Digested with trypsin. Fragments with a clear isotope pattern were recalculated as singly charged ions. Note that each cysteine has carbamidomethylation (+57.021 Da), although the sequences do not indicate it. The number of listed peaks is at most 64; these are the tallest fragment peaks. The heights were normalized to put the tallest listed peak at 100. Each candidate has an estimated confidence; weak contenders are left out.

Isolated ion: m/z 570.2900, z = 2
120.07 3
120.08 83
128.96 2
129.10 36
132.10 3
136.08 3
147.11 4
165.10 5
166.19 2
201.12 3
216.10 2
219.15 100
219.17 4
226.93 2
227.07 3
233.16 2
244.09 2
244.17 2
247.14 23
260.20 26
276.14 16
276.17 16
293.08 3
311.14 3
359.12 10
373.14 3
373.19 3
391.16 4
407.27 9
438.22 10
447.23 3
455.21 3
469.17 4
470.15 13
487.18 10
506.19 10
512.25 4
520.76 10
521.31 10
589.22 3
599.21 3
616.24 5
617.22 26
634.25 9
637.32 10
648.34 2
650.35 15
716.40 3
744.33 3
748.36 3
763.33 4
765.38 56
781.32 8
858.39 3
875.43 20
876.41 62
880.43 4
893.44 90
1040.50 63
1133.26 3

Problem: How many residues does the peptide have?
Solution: The peptide is 9 residues long.

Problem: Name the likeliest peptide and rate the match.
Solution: VFQDENFKL
How sure: 99%
Not ruled out: -

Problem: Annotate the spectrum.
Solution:
- 120.08: imm(F)
- 132.10: y1
- 216.10: int. QD-CO
- 219.15: a2
- 244.09: int. QD
- 247.14: b2
- 260.20: y2
- 276.17: int. FK
- 359.12: int. DEN
- 391.16: int. FQD
- 407.27: y3
- 438.22: y7-H2O++
- 447.23: y7++
- 487.18: int. QDEN
- 506.19: int. DENF
- 512.25: y8-NH3++
- 520.76: y8++
- 521.31: y4
- 650.35: y5
- 748.36: y6-NH3
- 765.38: y6
- 875.43: y7-H2O
- 876.41: y7-NH3
- 893.44: y7
- 1040.50: y8

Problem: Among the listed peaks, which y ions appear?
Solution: y1, y2, y3, y4, y5, y6, y7 and y8.